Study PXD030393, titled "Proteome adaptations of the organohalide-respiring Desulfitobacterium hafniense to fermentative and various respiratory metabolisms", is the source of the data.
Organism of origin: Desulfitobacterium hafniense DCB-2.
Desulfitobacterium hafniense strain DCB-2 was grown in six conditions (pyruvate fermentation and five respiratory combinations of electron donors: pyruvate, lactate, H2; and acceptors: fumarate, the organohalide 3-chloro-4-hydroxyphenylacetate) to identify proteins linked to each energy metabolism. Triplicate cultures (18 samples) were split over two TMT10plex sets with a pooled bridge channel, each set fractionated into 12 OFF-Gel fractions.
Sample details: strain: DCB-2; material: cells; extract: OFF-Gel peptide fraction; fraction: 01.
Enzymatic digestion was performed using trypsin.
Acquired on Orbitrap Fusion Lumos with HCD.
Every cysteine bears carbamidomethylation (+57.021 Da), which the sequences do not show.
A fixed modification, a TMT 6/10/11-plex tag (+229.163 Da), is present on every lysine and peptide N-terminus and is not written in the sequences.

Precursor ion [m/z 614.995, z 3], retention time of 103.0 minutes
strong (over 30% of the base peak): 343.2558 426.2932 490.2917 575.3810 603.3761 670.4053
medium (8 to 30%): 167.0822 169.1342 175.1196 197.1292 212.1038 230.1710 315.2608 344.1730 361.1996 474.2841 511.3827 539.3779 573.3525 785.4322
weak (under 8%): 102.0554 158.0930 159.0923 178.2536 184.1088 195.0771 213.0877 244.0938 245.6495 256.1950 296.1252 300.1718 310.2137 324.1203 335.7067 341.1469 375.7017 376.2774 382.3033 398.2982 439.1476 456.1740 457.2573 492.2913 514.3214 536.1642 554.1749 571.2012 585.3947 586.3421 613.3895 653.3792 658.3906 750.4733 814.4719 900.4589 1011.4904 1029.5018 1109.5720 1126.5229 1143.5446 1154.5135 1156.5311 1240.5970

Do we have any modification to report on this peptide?
The answer is yes: oxidation on M2.

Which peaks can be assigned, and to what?
175.1196 y1 | 361.1996 y2 | 474.2841 y3 | 573.3525 y4 | 670.4053 y5 | 335.7067 y5^2+ | 785.4322 y6 | 900.4589 y7 | 1029.5018 y8 | 1143.5446 y9 | 1240.5970 y10 | 343.2558 b1 | 490.2917 b2 | 603.3761 b3 | 814.4719 b5 | 158.0930 y1-NH3 | 344.1730 y2-NH3 | 457.2573 y3-NH3 | 653.3792 y5-NH3 | 1011.4904 y8-H2O | 1126.5229 y9-NH3 | 426.2932 b2-CH4SO | 539.3779 b3-CH4SO | 750.4733 b5-CH4SO | 1109.5720 b8-CH4SO | 315.2608 a1 | 575.3810 a3 | 169.1342 int PV-CO | 184.1088 int PN-CO | 197.1292 int PV | 212.1038 int PN | 213.0877 int DP | 244.0938 int NE | 300.1718 int IW | 310.2137 int PVI | 341.1469 int PNE | 456.1740 int PNED | 571.2012 int PNEDD | 102.0554 imm E | 159.0923 imm W | 230.1710 tag ion

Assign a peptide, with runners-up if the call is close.
LM[Oxidation]IPNEDDPVIWR - 99%

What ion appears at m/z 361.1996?
The ion observed at m/z 361.1996 is y2. It represents the last 2 residues (WR), charge 1+.

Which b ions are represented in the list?
b1, b2, b3 and b5.